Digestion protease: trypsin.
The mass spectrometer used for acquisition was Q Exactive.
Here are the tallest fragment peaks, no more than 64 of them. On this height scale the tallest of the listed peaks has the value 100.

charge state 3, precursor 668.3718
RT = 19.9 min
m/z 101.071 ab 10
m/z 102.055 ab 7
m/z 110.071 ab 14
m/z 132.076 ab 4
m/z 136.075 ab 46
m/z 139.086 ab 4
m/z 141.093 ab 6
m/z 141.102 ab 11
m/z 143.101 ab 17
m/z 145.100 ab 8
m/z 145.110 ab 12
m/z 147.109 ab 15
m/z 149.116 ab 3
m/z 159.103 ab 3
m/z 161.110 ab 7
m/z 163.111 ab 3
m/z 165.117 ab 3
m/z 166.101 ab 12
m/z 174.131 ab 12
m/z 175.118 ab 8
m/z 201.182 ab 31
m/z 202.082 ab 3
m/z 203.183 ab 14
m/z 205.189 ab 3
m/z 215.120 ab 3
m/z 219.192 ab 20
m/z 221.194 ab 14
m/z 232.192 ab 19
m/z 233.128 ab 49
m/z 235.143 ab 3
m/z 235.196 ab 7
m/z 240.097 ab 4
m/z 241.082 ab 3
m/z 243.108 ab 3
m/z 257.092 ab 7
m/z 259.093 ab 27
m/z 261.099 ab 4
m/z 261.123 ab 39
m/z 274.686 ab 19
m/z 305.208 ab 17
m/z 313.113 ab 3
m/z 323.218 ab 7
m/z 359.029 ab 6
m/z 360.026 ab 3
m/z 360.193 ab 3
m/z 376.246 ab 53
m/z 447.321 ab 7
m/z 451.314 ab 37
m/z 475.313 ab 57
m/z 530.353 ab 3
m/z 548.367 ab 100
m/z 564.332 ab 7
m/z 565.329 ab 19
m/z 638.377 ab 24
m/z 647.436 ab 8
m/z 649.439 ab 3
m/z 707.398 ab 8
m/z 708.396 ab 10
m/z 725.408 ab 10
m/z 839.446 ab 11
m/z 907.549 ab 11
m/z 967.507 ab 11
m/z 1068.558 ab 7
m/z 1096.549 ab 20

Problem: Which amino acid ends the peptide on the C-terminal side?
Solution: Residue: lysine (K).

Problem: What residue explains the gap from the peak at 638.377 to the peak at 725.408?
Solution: The residue matching the gap of 87.031 is serine (S), residue mass 87.032.

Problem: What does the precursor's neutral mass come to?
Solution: 2002.094 Da, i.e. (m/z − 1.00728) × 3.

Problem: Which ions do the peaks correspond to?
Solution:
101.07	imm(Q)
102.06	imm(E)
136.08	imm(Y)
202.08	int SN
233.13	int PY-CO
243.11	int NQ
261.12	int PY
274.69	y(2) 2+
305.21	whole tag
376.25	b(1)
447.32	a(2)
451.31	y(1)
475.31	b(2)
530.35	y(2)-H2O
548.37	y(2)
638.38	b(3)
647.44	y(3)
707.40	b(4)-H2O
725.41	b(4)
839.45	b(5)
907.55	y(5)
967.51	b(6)
1068.56	a(7)
1096.55	b(7)

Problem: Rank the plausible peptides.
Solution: [iTRAQ8plex]-AVYSNQEPYVPK[iTRAQ8plex] (firm)

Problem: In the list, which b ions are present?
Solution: b1, b2, b3, b4, b5, b6 and b7.

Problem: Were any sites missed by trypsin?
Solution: No site was missed.

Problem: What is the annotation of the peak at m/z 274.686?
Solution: Peak m/z 274.686 -> y(2) 2+: the last 2 residues (PK), charge 2+.

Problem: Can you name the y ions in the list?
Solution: y1, y2, y3 and y5.